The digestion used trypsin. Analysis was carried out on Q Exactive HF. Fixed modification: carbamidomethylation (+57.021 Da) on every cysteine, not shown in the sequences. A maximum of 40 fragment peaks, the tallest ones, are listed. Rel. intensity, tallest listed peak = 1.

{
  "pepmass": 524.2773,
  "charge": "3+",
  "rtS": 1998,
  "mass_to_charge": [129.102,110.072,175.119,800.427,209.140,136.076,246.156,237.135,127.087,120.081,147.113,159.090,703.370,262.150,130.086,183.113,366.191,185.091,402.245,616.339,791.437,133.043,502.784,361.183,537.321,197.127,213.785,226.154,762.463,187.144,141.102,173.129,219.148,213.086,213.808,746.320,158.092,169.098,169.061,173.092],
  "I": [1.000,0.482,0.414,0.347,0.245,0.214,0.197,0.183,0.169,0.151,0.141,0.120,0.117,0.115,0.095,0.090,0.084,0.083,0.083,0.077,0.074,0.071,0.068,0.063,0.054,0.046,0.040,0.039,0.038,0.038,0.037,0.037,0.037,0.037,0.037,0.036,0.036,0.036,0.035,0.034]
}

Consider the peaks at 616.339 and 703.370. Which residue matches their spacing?
Between the peaks lies a gap of 87.031, matching serine (S), for which the residue mass is 87.032.

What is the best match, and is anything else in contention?
HVFVCKPSVDNIR
Probability: 99%

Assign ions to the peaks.
immonium H at 110.072, y(1) at 175.119, y(7) at 800.427, a(2) at 209.140, b(2) at 237.135, immonium F at 120.081, y(6) at 703.370, b(3)-H2O at 366.191, int PS at 185.091, y(3) at 402.245, y(5) at 616.339, immonium C(cam) at 133.043, int KP at 226.154, y(1)-NH3 at 158.092

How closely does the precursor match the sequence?
The error is +0.9 ppm, given a calculated m/z of 524.2768.

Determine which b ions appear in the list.
b2.

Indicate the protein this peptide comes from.
Exocyst complex component Sec8 (DPMN_167707, A0A9D4F515), residues 88 to 100; it is shared, with other genes numbering 1.